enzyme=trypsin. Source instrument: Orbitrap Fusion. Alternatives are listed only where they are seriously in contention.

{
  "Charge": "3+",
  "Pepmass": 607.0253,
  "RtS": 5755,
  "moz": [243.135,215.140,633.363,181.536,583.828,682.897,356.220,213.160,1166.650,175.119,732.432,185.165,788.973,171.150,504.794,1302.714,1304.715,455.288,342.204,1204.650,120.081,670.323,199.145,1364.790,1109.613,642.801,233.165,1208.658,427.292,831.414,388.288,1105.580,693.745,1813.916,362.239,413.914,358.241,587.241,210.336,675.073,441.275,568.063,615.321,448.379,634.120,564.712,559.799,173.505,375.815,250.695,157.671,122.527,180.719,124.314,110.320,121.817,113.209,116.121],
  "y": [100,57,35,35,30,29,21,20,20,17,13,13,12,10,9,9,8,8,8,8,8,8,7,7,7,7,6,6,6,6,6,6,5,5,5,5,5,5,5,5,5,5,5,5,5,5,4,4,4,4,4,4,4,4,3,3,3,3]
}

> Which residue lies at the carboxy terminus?
Residue: arginine (R).

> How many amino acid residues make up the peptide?
14 amino acid residues.

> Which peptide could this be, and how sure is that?
IEIVVVGTGNK[TMTpro]TER
Match probability: 99%

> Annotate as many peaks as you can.
175.119,y1
504.794,y6^2
1166.650,y8
583.828,y8^2
633.363,y9^2
1364.790,y10
682.897,y10^2
732.432,y11^2
788.973,y12^2
243.135,b2
356.220,b3
455.288,b4
215.140,a2
427.292,a4
171.150,internal-VV-CO
185.165,internal-IV-CO
199.145,internal-VV
213.160,internal-IV
342.204,internal-EIV
441.275,internal-EIVV

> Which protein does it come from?
NADH dehydrogenase [ubiquinone] 1 alpha subcomplex assembly factor 3 (Ndufaf3, Q9JKL4), residues 113 to 126.

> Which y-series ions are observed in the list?
y1, y6, y8, y9, y10, y11 and y12.

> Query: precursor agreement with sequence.
Theoretical m/z 607.0251; mass error +0.3 ppm.